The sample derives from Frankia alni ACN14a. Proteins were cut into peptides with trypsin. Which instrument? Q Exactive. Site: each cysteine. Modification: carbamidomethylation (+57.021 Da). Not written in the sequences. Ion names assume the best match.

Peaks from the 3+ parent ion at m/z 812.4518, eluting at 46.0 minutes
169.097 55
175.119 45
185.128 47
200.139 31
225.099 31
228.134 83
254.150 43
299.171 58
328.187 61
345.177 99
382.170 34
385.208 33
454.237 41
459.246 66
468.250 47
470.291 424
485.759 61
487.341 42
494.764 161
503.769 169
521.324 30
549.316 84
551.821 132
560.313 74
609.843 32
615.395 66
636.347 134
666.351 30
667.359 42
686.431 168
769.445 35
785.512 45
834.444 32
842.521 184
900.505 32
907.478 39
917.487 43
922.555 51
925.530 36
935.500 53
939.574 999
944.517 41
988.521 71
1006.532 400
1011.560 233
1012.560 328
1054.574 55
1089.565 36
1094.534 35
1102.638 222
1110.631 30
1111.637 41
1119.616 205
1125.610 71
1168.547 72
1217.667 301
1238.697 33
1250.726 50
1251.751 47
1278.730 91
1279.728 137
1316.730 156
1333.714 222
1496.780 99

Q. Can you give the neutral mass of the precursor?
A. M = (m/z − 1.00728) × 3 = 2434.334 Da.

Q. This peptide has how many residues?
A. Number of residues: 24.

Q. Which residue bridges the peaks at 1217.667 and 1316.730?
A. The residue mass of valine (V) is 99.068, which matches the gap of 99.063.

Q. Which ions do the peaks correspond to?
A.
185.13 → int AL
200.14 → a3
225.10 → int HS
228.13 → b3
254.15 → int PGV
299.17 → b4
328.19 → int IVD
459.25 → b10-H2O 2+
468.25 → b10 2+
470.29 → y9 2+
487.34 → y4
494.76 → b11-H2O 2+
503.77 → b11 2+
521.32 → a6
549.32 → b6
551.82 → y10 2+
560.31 → b12 2+
609.84 → b13 2+
615.40 → y5
636.35 → b7
667.36 → b14 2+
686.43 → y6
834.44 → b9
842.52 → y8
900.51 → y17 2+
917.49 → b10-H2O
922.56 → y9-NH3
935.50 → b10
939.57 → y9
988.52 → b11-H2O
1006.53 → b11
1012.56 → y19 2+
1102.64 → y10
1119.62 → b12
1217.67 → y11
1316.73 → y12
1333.71 → b14
1496.78 → b15

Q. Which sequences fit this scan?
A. GVAALHSPTTAIVDYPGVAQALRK (confidence 99%)

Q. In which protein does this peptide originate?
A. Enzyme putative FAD/NAD(P)-binding domain (FRAAL4528, Q0RH63), residues 104 to 127.

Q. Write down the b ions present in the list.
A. b3, b4, b6, b7, b9, b10, b11, b12, b13, b14 and b15.